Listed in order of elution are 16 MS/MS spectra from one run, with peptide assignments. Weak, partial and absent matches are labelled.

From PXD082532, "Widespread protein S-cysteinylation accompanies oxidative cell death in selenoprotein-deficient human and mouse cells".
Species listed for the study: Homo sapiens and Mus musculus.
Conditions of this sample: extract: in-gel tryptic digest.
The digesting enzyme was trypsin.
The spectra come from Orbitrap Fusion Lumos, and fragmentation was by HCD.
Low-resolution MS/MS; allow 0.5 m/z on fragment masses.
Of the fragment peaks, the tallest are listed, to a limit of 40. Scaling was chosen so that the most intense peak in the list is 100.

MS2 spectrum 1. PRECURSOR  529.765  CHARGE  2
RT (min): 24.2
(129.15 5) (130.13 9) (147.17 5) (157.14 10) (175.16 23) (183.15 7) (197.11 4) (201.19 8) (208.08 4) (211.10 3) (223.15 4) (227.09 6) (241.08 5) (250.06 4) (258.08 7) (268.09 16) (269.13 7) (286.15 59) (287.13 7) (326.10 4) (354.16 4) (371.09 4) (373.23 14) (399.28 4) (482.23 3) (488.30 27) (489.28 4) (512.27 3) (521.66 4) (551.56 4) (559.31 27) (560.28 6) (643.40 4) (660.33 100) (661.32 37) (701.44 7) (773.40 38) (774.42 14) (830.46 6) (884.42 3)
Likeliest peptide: [Acetyl]-DQITAGNAAR
How sure: medium
Marked peaks:
(129.15 5) [unassigned] (130.13 9) [a1] (147.17 5) [unassigned] (157.14 10) [y1-H2O] (175.16 23) [y1] (183.15 7) [unassigned] (197.11 4) [unassigned] (201.19 8) [unassigned] (208.08 4) [unassigned] (211.10 3) [unassigned] (223.15 4) [unassigned] (227.09 6) [unassigned] (241.08 5) [unassigned] (250.06 4) [unassigned] (258.08 7) [a2] (268.09 16) [b2-H2O] (269.13 7) [unassigned] (286.15 59) [b2] (287.13 7) [unassigned] (326.10 4) [unassigned] (354.16 4) [unassigned] (371.09 4) [unassigned] (373.23 14) [unassigned] (399.28 4) [b3] (482.23 3) [b4-H2O] (488.30 27) [y5] (489.28 4) [y5 13C] (512.27 3) [unassigned] (521.66 4) [unassigned] (551.56 4) [unassigned] (559.31 27) [y6] (560.28 6) [y6 13C] (643.40 4) [y7-NH3] (660.33 100) [y7] (661.32 37) [y7 13C] (701.44 7) [unassigned] (773.40 38) [y8] (774.42 14) [y8 13C] (830.46 6) [unassigned] (884.42 3) [b9]

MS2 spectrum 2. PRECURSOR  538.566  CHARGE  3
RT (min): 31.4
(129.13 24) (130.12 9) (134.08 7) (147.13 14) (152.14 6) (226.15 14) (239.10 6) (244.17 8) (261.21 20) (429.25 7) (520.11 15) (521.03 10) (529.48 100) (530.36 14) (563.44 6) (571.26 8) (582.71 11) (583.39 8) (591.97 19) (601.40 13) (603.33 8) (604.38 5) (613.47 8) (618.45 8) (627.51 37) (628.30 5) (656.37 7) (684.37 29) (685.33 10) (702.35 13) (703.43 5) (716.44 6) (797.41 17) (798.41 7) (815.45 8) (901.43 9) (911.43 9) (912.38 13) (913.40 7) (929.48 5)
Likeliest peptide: [Acetyl]-HGSYEDAVHSGALND
How sure: medium
Marked peaks:
(129.13 24) [unassigned] (130.12 9) [unassigned] (134.08 7) [y1] (147.13 14) [unassigned] (152.14 6) [a1] (226.15 14) [unassigned] (239.10 6) [unassigned] (244.17 8) [b4^2] (261.21 20) [unassigned] (429.25 7) [unassigned] (520.11 15) [b9^2] (521.03 10) [unassigned] (529.48 100) [unassigned] (530.36 14) [unassigned] (563.44 6) [b10^2] (571.26 8) [unassigned] (582.71 11) [b11-H2O^2] (583.39 8) [unassigned] (591.97 19) [b11^2] (601.40 13) [unassigned] (603.33 8) [unassigned] (604.38 5) [unassigned] (613.47 8) [unassigned] (618.45 8) [b12-H2O^2] (627.51 37) [b12^2] (628.30 5) [unassigned] (656.37 7) [unassigned] (684.37 29) [unassigned] (685.33 10) [unassigned] (702.35 13) [unassigned] (703.43 5) [unassigned] (716.44 6) [unassigned] (797.41 17) [unassigned] (798.41 7) [unassigned] (815.45 8) [unassigned] (901.43 9) [b8] (911.43 9) [unassigned] (912.38 13) [unassigned] (913.40 7) [unassigned] (929.48 5) [unassigned]

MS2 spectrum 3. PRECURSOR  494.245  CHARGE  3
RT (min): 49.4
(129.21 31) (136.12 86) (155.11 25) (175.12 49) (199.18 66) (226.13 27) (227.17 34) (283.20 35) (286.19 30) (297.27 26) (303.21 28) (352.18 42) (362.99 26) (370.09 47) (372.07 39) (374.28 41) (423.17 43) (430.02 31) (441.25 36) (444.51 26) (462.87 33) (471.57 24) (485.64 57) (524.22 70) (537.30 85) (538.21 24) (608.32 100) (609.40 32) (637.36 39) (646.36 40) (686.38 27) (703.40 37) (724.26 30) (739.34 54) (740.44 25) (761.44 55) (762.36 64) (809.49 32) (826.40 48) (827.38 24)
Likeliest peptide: [Delta:H(2)C(2)]-AGAGSATLSMAYAGAR
How sure: fairly high
Bonds covered: 12 of 15; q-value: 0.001
Marked peaks:
(129.21 31) [unassigned] (136.12 86) [Y immonium] (155.11 25) [b2] (175.12 49) [y1] (199.18 66) [unassigned] (226.13 27) [b3] (227.17 34) [unassigned] (283.20 35) [b4] (286.19 30) [y3-NH3] (297.27 26) [unassigned] (303.21 28) [y3] (352.18 42) [b5-H2O] (362.99 26) [b9-H2O^2] (370.09 47) [b5] (372.07 39) [b9^2] (374.28 41) [y4] (423.17 43) [b6-H2O] (430.02 31) [unassigned] (441.25 36) [b6] (444.51 26) [unassigned] (462.87 33) [unassigned] (471.57 24) [unassigned] (485.64 57) [unassigned] (524.22 70) [b7-H2O] (537.30 85) [y5] (538.21 24) [y5 13C] (608.32 100) [y6] (609.40 32) [y6 13C] (637.36 39) [unassigned] (646.36 40) [unassigned] (686.38 27) [unassigned] (703.40 37) [unassigned] (724.26 30) [unassigned] (739.34 54) [y7] (740.44 25) [y7 13C] (761.44 55) [unassigned] (762.36 64) [unassigned] (809.49 32) [unassigned] (826.40 48) [y8] (827.38 24) [y8 13C]

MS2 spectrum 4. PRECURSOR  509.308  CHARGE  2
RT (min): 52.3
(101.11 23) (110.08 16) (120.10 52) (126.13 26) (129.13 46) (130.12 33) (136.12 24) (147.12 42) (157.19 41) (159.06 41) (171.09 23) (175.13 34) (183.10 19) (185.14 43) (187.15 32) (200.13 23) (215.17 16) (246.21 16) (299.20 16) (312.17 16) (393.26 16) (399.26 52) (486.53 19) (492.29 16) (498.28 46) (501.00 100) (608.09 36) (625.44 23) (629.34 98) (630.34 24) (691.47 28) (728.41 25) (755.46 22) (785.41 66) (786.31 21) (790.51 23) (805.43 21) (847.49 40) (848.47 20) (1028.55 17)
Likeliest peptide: [Acetyl]-KGVAINFVK
How sure: fairly high
Formula: C48H80N12O12; Bonds covered: 6 of 8; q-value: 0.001
Marked peaks:
(101.11 23) [unassigned] (110.08 16) [unassigned] (120.10 52) [F immonium] (126.13 26) [unassigned] (129.13 46) [y1-H2O] (130.12 33) [unassigned] (136.12 24) [unassigned] (147.12 42) [y1] (157.19 41) [unassigned] (159.06 41) [unassigned] (171.09 23) [b1] (175.13 34) [unassigned] (183.10 19) [unassigned] (185.14 43) [unassigned] (187.15 32) [unassigned] (200.13 23) [a2] (215.17 16) [unassigned] (246.21 16) [y2] (299.20 16) [a3] (312.17 16) [unassigned] (393.26 16) [y3] (399.26 52) [unassigned] (486.53 19) [unassigned] (492.29 16) [unassigned] (498.28 46) [unassigned] (501.00 100) [unassigned] (608.09 36) [unassigned] (625.44 23) [b6] (629.34 98) [unassigned] (630.34 24) [unassigned] (691.47 28) [y6] (728.41 25) [unassigned] (755.46 22) [b7-NH3] (785.41 66) [unassigned] (786.31 21) [unassigned] (790.51 23) [y7] (805.43 21) [unassigned] (847.49 40) [y8] (848.47 20) [y8 13C] (1028.55 17) [unassigned]

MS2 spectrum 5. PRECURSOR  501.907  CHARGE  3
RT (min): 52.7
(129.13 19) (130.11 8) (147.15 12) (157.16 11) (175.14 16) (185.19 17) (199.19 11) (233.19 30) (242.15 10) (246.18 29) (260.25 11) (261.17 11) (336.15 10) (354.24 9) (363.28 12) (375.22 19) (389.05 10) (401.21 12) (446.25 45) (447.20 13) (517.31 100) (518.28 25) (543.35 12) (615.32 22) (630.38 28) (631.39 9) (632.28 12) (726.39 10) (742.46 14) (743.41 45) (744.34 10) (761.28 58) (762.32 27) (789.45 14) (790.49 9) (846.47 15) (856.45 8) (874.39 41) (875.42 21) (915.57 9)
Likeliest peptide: [Acetyl]-SSHYDELLAAEAR
How sure: fairly high
Formula: C64H98N18O24; Bonds covered: 9 of 12; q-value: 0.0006
Marked peaks:
(129.13 19) [unassigned] (130.11 8) [unassigned] (147.15 12) [unassigned] (157.16 11) [y1-H2O] (175.14 16) [y1] (185.19 17) [unassigned] (199.19 11) [b2-H2O] (233.19 30) [unassigned] (242.15 10) [unassigned] (246.18 29) [y2] (260.25 11) [unassigned] (261.17 11) [unassigned] (336.15 10) [b3-H2O] (354.24 9) [b3] (363.28 12) [y7-H2O^2] (375.22 19) [y3] (389.05 10) [unassigned] (401.21 12) [unassigned] (446.25 45) [y4] (447.20 13) [y4 13C] (517.31 100) [y5] (518.28 25) [y5 13C] (543.35 12) [unassigned] (615.32 22) [unassigned] (630.38 28) [y6] (631.39 9) [y6 13C] (632.28 12) [b5] (726.39 10) [y7-NH3] (742.46 14) [unassigned] (743.41 45) [y7] (744.34 10) [y7 13C] (761.28 58) [b6] (762.32 27) [b6 13C] (789.45 14) [unassigned] (790.49 9) [unassigned] (846.47 15) [unassigned] (856.45 8) [unassigned] (874.39 41) [b7] (875.42 21) [b7 13C] (915.57 9) [unassigned]

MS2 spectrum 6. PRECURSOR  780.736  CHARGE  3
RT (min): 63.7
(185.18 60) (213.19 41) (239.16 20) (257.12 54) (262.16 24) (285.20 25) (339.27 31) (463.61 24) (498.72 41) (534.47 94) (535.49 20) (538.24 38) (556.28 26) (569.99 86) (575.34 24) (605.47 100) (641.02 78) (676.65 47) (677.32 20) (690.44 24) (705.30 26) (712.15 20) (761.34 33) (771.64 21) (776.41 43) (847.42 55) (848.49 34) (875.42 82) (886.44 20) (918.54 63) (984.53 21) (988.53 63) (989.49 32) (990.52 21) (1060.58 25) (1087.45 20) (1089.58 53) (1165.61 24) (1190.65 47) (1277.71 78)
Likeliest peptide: unidentified

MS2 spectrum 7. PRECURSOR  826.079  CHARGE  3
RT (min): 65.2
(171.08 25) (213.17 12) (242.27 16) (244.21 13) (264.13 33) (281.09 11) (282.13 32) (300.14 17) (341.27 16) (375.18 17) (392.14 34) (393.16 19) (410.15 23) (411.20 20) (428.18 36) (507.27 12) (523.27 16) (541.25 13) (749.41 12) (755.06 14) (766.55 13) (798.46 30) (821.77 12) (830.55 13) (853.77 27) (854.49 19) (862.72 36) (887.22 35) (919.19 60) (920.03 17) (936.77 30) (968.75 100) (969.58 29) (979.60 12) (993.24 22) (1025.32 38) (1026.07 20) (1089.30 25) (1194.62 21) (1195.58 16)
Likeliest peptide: [Acetyl]-EQQIVIQSSGGLSKDDIENM[Oxidation]VK
How sure: low
Marked peaks:
(171.08 25) [unassigned] (213.17 12) [unassigned] (242.27 16) [unassigned] (244.21 13) [unassigned] (264.13 33) [unassigned] (281.09 11) [unassigned] (282.13 32) [b2-H2O] (300.14 17) [b2] (341.27 16) [unassigned] (375.18 17) [y3-H2O or y6^2] (392.14 34) [unassigned] (393.16 19) [unassigned] (410.15 23) [b3-H2O] (411.20 20) [unassigned] (428.18 36) [b3] (507.27 12) [y4] (523.27 16) [b4-H2O] (541.25 13) [b4] (749.41 12) [y6] (755.06 14) [y14^2] (766.55 13) [unassigned] (798.46 30) [unassigned] (821.77 12) [unassigned] (830.55 13) [unassigned] (853.77 27) [unassigned] (854.49 19) [unassigned] (862.72 36) [y16^2] (887.22 35) [unassigned] (919.19 60) [y17^2] (920.03 17) [unassigned] (936.77 30) [unassigned] (968.75 100) [y18^2] (969.58 29) [unassigned] (979.60 12) [y8] (993.24 22) [unassigned] (1025.32 38) [y19^2] (1026.07 20) [unassigned] (1089.30 25) [y20^2] (1194.62 21) [y10] (1195.58 16) [y10 13C]

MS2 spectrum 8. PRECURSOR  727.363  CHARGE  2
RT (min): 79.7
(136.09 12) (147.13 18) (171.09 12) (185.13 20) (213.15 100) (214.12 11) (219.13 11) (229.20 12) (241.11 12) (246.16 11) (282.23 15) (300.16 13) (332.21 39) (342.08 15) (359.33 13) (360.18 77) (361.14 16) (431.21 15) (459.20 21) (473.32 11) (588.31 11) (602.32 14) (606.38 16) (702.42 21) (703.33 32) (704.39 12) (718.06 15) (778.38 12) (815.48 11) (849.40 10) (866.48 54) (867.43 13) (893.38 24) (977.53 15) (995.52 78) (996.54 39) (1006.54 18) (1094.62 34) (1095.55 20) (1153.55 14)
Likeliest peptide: [Delta:H(2)C(2)]-EGFVEYTEQVVK
How sure: fairly high
Bonds covered: 9 of 11; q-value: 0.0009
Marked peaks:
(136.09 12) [Y immonium] (147.13 18) [y1] (171.09 12) [unassigned] (185.13 20) [a2] (213.15 100) [b2] (214.12 11) [unassigned] (219.13 11) [unassigned] (229.20 12) [y2-NH3] (241.11 12) [unassigned] (246.16 11) [y2] (282.23 15) [unassigned] (300.16 13) [unassigned] (332.21 39) [a3] (342.08 15) [b3-H2O] (359.33 13) [unassigned] (360.18 77) [b3] (361.14 16) [b3 13C] (431.21 15) [a4] (459.20 21) [b4] (473.32 11) [y4] (588.31 11) [b5] (602.32 14) [y5] (606.38 16) [unassigned] (702.42 21) [unassigned] (703.33 32) [y6] (704.39 12) [y6 13C] (718.06 15) [unassigned] (778.38 12) [unassigned] (815.48 11) [unassigned] (849.40 10) [y7-NH3] (866.48 54) [y7] (867.43 13) [y7 13C] (893.38 24) [unassigned] (977.53 15) [y8-H2O] (995.52 78) [y8] (996.54 39) [y8 13C] (1006.54 18) [unassigned] (1094.62 34) [y9] (1095.55 20) [y9 13C] (1153.55 14) [unassigned]

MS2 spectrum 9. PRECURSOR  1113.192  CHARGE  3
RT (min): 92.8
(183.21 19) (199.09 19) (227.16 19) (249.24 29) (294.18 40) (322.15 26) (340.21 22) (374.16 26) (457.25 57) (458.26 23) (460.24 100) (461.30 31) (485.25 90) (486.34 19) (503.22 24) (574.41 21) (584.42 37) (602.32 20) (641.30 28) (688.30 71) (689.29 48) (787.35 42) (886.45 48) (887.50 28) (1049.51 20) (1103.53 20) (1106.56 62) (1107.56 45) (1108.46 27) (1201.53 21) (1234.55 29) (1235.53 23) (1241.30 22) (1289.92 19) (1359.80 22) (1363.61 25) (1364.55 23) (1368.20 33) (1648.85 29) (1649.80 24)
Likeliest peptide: EPLYVGVDDDKAN[Deamidated]ATVDGLEQGYVVC[Nethylmaleimide]PSEK at M+1
How sure: low
Other contenders: EPLYVGVDDDKANATVDGLEQGYVVC[Nethylmaleimide]PSEK at M+2, very low; EPLYVGVDDDKANATVDGLEQ[Deamidated]GYVVC[Nethylmaleimide]PSEK at M+1, very low
Organism: Homo sapiens
Marked peaks under the best match:
(183.21 19) [unassigned] (199.09 19) [a2] (227.16 19) [b2] (249.24 29) [unassigned] (294.18 40) [unassigned] (322.15 26) [b3-H2O] (340.21 22) [b3] (374.16 26) [unassigned] (457.25 57) [unassigned] (458.26 23) [unassigned] (460.24 100) [y4] (461.30 31) [y4 13C] (485.25 90) [b4-H2O] (486.34 19) [b4-H2O 13C] (503.22 24) [b4] (574.41 21) [a5] (584.42 37) [unassigned] (602.32 20) [b5] (641.30 28) [b6-H2O] (688.30 71) [y5] (689.29 48) [unassigned] (787.35 42) [y6] (886.45 48) [y7] (887.50 28) [y7 13C] (1049.51 20) [y8] (1103.53 20) [b10] (1106.56 62) [y9] (1107.56 45) [y9 13C] (1108.46 27) [unassigned] (1201.53 21) [unassigned] (1234.55 29) [y10] (1235.53 23) [y10 13C] (1241.30 22) [unassigned] (1289.92 19) [y23^2] (1359.80 22) [unassigned] (1363.61 25) [y11] (1364.55 23) [y11 13C] (1368.20 33) [y25^2] (1648.85 29) [y14] (1649.80 24) [y14 13C]

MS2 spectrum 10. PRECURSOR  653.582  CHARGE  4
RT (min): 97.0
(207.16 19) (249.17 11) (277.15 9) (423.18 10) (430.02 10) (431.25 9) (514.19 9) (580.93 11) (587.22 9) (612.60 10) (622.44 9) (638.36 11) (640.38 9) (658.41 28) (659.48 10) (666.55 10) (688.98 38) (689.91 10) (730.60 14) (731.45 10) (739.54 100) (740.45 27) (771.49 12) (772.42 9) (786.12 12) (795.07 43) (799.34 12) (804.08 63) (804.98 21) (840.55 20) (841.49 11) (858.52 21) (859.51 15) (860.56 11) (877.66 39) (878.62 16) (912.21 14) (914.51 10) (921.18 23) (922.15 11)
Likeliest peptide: [Acetyl]-KLFIGGLSFETTDDSLREHFEK
How sure: fairly high
Formula: C118H179N29O38; Bonds covered: 9 of 21; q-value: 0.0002
Marked peaks:
(207.16 19) [unassigned] (249.17 11) [unassigned] (277.15 9) [unassigned] (423.18 10) [y3] (430.02 10) [b8^2] (431.25 9) [unassigned] (514.19 9) [unassigned] (580.93 11) [y9^2] (587.22 9) [unassigned] (612.60 10) [unassigned] (622.44 9) [unassigned] (638.36 11) [y10^2] (640.38 9) [b6-H2O] (658.41 28) [b6] (659.48 10) [b6 13C] (666.55 10) [unassigned] (688.98 38) [y11^2] (689.91 10) [unassigned] (730.60 14) [b19^3 or y12-H2O^2] (731.45 10) [unassigned] (739.54 100) [y12^2] (740.45 27) [unassigned] (771.49 12) [b7] (772.42 9) [unassigned] (786.12 12) [unassigned] (795.07 43) [y13-H2O^2] (799.34 12) [unassigned] (804.08 63) [y13^2] (804.98 21) [unassigned] (840.55 20) [b8-H2O] (841.49 11) [b8-H2O 13C] (858.52 21) [b8] (859.51 15) [unassigned] (860.56 11) [unassigned] (877.66 39) [y14^2] (878.62 16) [unassigned] (912.21 14) [unassigned] (914.51 10) [unassigned] (921.18 23) [y15^2] (922.15 11) [unassigned]

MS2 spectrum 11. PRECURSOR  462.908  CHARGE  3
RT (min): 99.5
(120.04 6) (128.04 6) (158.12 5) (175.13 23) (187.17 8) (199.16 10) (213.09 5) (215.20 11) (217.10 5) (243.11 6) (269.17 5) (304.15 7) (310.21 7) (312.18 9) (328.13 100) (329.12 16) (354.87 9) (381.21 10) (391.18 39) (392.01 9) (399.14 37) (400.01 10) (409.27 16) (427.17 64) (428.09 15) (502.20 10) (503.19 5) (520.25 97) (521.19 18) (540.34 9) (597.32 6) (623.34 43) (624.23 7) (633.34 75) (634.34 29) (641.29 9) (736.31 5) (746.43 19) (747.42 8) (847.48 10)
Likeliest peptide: [Delta:H(2)C(2)]-EGDVLTLLESER
How sure: fairly high
Bonds covered: 10 of 11; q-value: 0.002; Organism: Homo sapiens
Marked peaks:
(120.04 6) [unassigned] (128.04 6) [a1] (158.12 5) [y1-NH3] (175.13 23) [y1] (187.17 8) [unassigned] (199.16 10) [unassigned] (213.09 5) [b2] (215.20 11) [unassigned] (217.10 5) [unassigned] (243.11 6) [unassigned] (269.17 5) [unassigned] (304.15 7) [y2] (310.21 7) [b3-H2O] (312.18 9) [b6-H2O^2] (328.13 100) [b3] (329.12 16) [unassigned] (354.87 9) [unassigned] (381.21 10) [unassigned] (391.18 39) [y3] (392.01 9) [y3 13C] (399.14 37) [unassigned] (400.01 10) [unassigned] (409.27 16) [b4-H2O] (427.17 64) [b4] (428.09 15) [b4 13C] (502.20 10) [y4-H2O] (503.19 5) [unassigned] (520.25 97) [y4] (521.19 18) [y4 13C] (540.34 9) [b5] (597.32 6) [unassigned] (623.34 43) [b6-H2O] (624.23 7) [b6-H2O 13C] (633.34 75) [y5] (634.34 29) [y5 13C] (641.29 9) [b6] (736.31 5) [b7-H2O] (746.43 19) [y6] (747.42 8) [y6 13C] (847.48 10) [y7]

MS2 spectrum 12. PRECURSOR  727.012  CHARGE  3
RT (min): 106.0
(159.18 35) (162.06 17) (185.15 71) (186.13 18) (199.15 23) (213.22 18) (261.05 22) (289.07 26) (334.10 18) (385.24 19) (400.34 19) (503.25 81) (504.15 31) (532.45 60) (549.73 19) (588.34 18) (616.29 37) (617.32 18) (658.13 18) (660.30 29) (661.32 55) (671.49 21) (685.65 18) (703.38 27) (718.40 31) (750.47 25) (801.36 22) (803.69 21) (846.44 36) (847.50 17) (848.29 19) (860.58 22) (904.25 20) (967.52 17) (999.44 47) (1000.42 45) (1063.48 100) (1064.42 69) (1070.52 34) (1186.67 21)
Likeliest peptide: [Acetyl]-FVVDLSDQVAPTDIEEGM[Oxidation]R
How sure: low
Marked peaks:
(159.18 35) [unassigned] (162.06 17) [a1] (185.15 71) [unassigned] (186.13 18) [unassigned] (199.15 23) [unassigned] (213.22 18) [unassigned] (261.05 22) [unassigned] (289.07 26) [b2] (334.10 18) [unassigned] (385.24 19) [unassigned] (400.34 19) [unassigned] (503.25 81) [b4] (504.15 31) [b4 13C] (532.45 60) [y9^2] (549.73 19) [b10-H2O^2] (588.34 18) [a5] (616.29 37) [b5] (617.32 18) [unassigned] (658.13 18) [b12^2] (660.30 29) [unassigned] (661.32 55) [unassigned] (671.49 21) [unassigned] (685.65 18) [unassigned] (703.38 27) [b6] (718.40 31) [unassigned] (750.47 25) [y6] (801.36 22) [b7-NH3] (803.69 21) [unassigned] (846.44 36) [unassigned] (847.50 17) [unassigned] (848.29 19) [y7-NH3] (860.58 22) [unassigned] (904.25 20) [unassigned] (967.52 17) [unassigned] (999.44 47) [unassigned] (1000.42 45) [unassigned] (1063.48 100) [y9] (1064.42 69) [y9 13C] (1070.52 34) [unassigned] (1186.67 21) [unassigned]

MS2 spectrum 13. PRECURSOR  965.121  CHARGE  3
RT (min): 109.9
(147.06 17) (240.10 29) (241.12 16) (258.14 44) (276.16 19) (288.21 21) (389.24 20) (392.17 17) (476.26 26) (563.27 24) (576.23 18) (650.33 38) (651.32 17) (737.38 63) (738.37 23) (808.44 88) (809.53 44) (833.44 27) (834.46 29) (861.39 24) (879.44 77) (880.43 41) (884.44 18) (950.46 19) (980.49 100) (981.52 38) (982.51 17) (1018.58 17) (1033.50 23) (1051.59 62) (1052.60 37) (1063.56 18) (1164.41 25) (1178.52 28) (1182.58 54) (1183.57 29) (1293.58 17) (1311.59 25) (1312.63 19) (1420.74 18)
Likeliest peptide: EKLC[Nethylmaleimide]YVALDFEQEM[Oxidation]ATAASSSSLEK at M+2
How sure: high
Formula: C124H195N29O46S2; Bonds covered: 13 of 24; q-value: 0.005
Marked peaks:
(147.06 17) [y1] (240.10 29) [b2-H2O] (241.12 16) [unassigned] (258.14 44) [b2] (276.16 19) [y2] (288.21 21) [unassigned] (389.24 20) [y3] (392.17 17) [unassigned] (476.26 26) [y4] (563.27 24) [y5] (576.23 18) [unassigned] (650.33 38) [y6] (651.32 17) [y6 13C] (737.38 63) [y7] (738.37 23) [y7 13C] (808.44 88) [y8] (809.53 44) [y8 13C] (833.44 27) [a6] (834.46 29) [unassigned] (861.39 24) [b6] (879.44 77) [y9] (880.43 41) [y9 13C] (884.44 18) [unassigned] (950.46 19) [unassigned] (980.49 100) [y10] (981.52 38) [y10 13C] (982.51 17) [unassigned] (1018.58 17) [unassigned] (1033.50 23) [y11-H2O or b17-H2O^2] (1051.59 62) [y11] (1052.60 37) [y11 13C] (1063.56 18) [unassigned] (1164.41 25) [unassigned] (1178.52 28) [unassigned] (1182.58 54) [unassigned] (1183.57 29) [unassigned] (1293.58 17) [unassigned] (1311.59 25) [unassigned] (1312.63 19) [unassigned] (1420.74 18) [unassigned]

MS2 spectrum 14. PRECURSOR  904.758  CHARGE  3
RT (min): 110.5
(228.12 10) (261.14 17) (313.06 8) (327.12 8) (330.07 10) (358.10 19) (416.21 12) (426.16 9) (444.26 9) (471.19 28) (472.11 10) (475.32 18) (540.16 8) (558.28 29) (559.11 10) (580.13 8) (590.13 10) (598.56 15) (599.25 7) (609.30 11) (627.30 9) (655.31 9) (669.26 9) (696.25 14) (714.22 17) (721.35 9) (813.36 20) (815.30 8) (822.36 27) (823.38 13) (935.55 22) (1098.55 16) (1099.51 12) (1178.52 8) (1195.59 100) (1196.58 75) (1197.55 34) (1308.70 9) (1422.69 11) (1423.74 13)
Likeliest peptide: C[Nethylmaleimide]ELSSSVQTDINLPYLTMDSSGPK at M+2
How sure: fairly high
Formula: C115H184N28O43S2; Bonds covered: 12 of 23; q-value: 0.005; Organism: Homo sapiens
Marked peaks:
(228.12 10) [unassigned] (261.14 17) [unassigned] (313.06 8) [unassigned] (327.12 8) [unassigned] (330.07 10) [a2] (358.10 19) [b2] (416.21 12) [b7^2] (426.16 9) [unassigned] (444.26 9) [unassigned] (471.19 28) [b3] (472.11 10) [b3 13C] (475.32 18) [y5] (540.16 8) [b4-H2O] (558.28 29) [b4] (559.11 10) [b4 13C] (580.13 8) [unassigned] (590.13 10) [unassigned] (598.56 15) [y11^2] (599.25 7) [unassigned] (609.30 11) [unassigned] (627.30 9) [b5-H2O] (655.31 9) [y12^2] (669.26 9) [unassigned] (696.25 14) [unassigned] (714.22 17) [b6-H2O] (721.35 9) [y7] (813.36 20) [b7-H2O] (815.30 8) [unassigned] (822.36 27) [y8] (823.38 13) [y8 13C] (935.55 22) [y9] (1098.55 16) [y10] (1099.51 12) [y10 13C] (1178.52 8) [y11-NH3] (1195.59 100) [y11] (1196.58 75) [y11 13C] (1197.55 34) [unassigned] (1308.70 9) [y12] (1422.69 11) [y13] (1423.74 13) [unassigned]

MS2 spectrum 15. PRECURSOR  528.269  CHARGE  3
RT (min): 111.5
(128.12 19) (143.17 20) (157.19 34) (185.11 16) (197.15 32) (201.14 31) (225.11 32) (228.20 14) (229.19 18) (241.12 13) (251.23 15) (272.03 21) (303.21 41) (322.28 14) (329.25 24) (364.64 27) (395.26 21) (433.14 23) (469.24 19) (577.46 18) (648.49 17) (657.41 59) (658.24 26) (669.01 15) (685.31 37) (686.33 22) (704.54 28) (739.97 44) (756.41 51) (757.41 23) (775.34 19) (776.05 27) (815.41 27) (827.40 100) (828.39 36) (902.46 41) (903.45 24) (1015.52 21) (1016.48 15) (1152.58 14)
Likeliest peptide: [Delta:H(2)C(2)]-VVIGM[Oxidation]DVAASEFFR
How sure: fairly high
Bonds covered: 6 of 13; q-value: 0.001; Organism: Homo sapiens
Marked peaks:
(128.12 19) [unassigned] (143.17 20) [unassigned] (157.19 34) [y1-H2O] (185.11 16) [unassigned] (197.15 32) [a2] (201.14 31) [unassigned] (225.11 32) [b2] (228.20 14) [unassigned] (229.19 18) [unassigned] (241.12 13) [unassigned] (251.23 15) [unassigned] (272.03 21) [unassigned] (303.21 41) [unassigned] (322.28 14) [y2] (329.25 24) [unassigned] (364.64 27) [unassigned] (395.26 21) [b4] (433.14 23) [unassigned] (469.24 19) [y3] (577.46 18) [unassigned] (648.49 17) [unassigned] (657.41 59) [b6] (658.24 26) [b6 13C] (669.01 15) [unassigned] (685.31 37) [y5] (686.33 22) [unassigned] (704.54 28) [unassigned] (739.97 44) [unassigned] (756.41 51) [y6 or b7] (757.41 23) [unassigned] (775.34 19) [unassigned] (776.05 27) [unassigned] (815.41 27) [unassigned] (827.40 100) [y7 or b8] (828.39 36) [unassigned] (902.46 41) [unassigned] (903.45 24) [unassigned] (1015.52 21) [unassigned] (1016.48 15) [unassigned] (1152.58 14) [unassigned]

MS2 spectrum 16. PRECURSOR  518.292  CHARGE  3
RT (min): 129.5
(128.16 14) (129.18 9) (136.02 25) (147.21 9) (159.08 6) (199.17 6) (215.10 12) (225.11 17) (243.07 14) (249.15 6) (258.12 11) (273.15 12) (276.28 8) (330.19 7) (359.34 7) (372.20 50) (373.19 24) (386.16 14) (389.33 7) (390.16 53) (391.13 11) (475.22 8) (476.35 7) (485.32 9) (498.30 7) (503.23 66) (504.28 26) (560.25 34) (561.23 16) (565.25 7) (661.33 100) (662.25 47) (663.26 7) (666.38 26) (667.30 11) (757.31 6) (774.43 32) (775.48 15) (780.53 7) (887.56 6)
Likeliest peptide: [Acetyl]-LSFLYLITGNLEK
How sure: fairly high
Formula: C74H117N15O21; Bonds covered: 8 of 12; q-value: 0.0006
Marked peaks:
(128.16 14) [a1] (129.18 9) [unassigned] (136.02 25) [Y immonium] (147.21 9) [y1] (159.08 6) [unassigned] (199.17 6) [unassigned] (215.10 12) [a2] (225.11 17) [b2-H2O] (243.07 14) [b2] (249.15 6) [unassigned] (258.12 11) [y2-H2O] (273.15 12) [unassigned] (276.28 8) [y2] (330.19 7) [unassigned] (359.34 7) [unassigned] (372.20 50) [b3-H2O or y3-NH3] (373.19 24) [unassigned] (386.16 14) [unassigned] (389.33 7) [y3] (390.16 53) [b3 or b6^2] (391.13 11) [unassigned] (475.22 8) [a4] (476.35 7) [unassigned] (485.32 9) [b4-H2O or y4-H2O] (498.30 7) [unassigned] (503.23 66) [y4 or b4] (504.28 26) [unassigned] (560.25 34) [y5] (561.23 16) [y5 13C] (565.25 7) [unassigned] (661.33 100) [y6] (662.25 47) [y6 13C] (663.26 7) [unassigned] (666.38 26) [b5] (667.30 11) [b5 13C] (757.31 6) [y7-NH3] (774.43 32) [y7] (775.48 15) [y7 13C] (780.53 7) [unassigned] (887.56 6) [y8]